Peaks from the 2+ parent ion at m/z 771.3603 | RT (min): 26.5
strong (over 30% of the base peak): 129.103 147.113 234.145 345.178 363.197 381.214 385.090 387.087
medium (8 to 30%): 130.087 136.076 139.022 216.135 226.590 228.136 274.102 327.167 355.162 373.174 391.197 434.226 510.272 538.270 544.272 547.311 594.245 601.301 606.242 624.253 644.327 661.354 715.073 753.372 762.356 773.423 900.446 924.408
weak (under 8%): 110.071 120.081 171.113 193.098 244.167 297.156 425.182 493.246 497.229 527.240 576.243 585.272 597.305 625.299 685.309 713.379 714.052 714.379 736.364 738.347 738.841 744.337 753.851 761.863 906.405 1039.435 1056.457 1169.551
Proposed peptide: ESGVINEQNLAESK plus an aluminium ion in place of three protons (+23.958 Da), site not determined (45%) or ESGVINEQNIAESK with an aluminium ion in place of three protons (+23.958 Da); the site is not settled (45%)
What each peak is for the leading candidate:
| m/z | ion |
|---|---|
| 147.113 | y1 |
| 234.145 | y2 |
| 434.226 | y4 |
| 547.311 | y5 |
| 661.354 | y6 |
| 1056.457 | y9 |
| 1169.551 | y10 |
| 585.272 | y10++ |
| 274.102 | b3 |
| 373.174 | b4 |
| 129.103 | y1-H2O |
| 130.087 | y1-NH3 |
| 216.135 | y2-H2O |
| 345.178 | y3-H2O |
| 644.327 | y6-NH3 |
| 924.408 | y8-H2O |
| 1039.435 | y9-NH3 |
| 355.162 | b4-H2O |
| 762.356 | precursor-H2O++ |

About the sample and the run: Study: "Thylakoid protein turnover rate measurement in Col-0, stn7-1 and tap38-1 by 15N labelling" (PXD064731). This sample is of Arabidopsis thaliana origin. The study asks how state transitions affect thylakoid protein turnover in Arabidopsis. In vivo 15N labelling was used to measure turnover rates in wild type Col-0 and in stn7-1 and tap38-1 knockout mutants, which are locked in State I and State II respectively. Only two wild-type runs, at labelling time points T0 and T1, are present here. The sample: strain: Col-0; genotype: wild type; treatment: 15N metabolic labelling. Digestion of the proteins employed trypsin. Mass spectrometer: Orbitrap Exploris 240. Fragmentation method: HCD.